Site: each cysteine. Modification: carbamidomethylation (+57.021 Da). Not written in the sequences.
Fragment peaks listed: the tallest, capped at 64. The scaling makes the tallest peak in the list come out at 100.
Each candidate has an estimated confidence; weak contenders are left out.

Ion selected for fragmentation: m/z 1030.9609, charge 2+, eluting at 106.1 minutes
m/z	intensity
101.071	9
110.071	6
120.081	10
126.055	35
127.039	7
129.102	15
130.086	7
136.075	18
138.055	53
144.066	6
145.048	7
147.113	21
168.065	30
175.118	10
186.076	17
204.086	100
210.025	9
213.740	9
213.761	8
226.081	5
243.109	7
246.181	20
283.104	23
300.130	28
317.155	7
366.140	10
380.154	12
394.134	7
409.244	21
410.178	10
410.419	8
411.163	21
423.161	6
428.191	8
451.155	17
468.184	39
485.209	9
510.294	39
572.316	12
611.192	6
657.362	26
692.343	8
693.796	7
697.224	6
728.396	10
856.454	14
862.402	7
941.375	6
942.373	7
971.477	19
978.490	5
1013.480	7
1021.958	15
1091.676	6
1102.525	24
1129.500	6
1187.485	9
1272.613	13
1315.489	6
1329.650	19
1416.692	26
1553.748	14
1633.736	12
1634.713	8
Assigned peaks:
147.113: y1 +K
246.181: y2 +V
409.244: y3 +Y
510.294: y4 +T
657.362: y5 +F
728.396: y6 +A
856.454: y7 +Q
971.477: y8 +D
1102.525: y9 +M
1272.613: y11 +GL
1329.650: y12 +G
1416.692: y13 +S
1633.736: y15 +GC
300.130: b3 +QGN
428.191: b4 +Q
485.209: b5 +G
129.102: y1-18
130.086: y1-17
283.104: b3-17
410.178: b4-18
411.163: b4-17
468.184: b5-17
942.373: b10-17
101.071: a1
1021.958: precursor-18(2+)
243.109: int. NQ
120.081: imm. F
136.075: imm. Y
Call: QGNQGCSGGLMDQAFTYVK (99%)
Modifications: only the fixed ones | Elemental formula: C86H133N25O30S2 | Mass error: -0.9 ppm | Explained intensity: 50% | Cleavages seen: 15 of 18 | From protein: Cathepsin L (DPMN_072783, A0A9D4BXY3) | Observed mass: 2059.907 Da

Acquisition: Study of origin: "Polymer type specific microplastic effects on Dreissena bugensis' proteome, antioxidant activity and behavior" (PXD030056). Source species: Dreissena rostriformis bugensis. Sample conditions: material: digestive gland. Proteolysis: trypsin. MS/MS acquired on Q Exactive HF-X.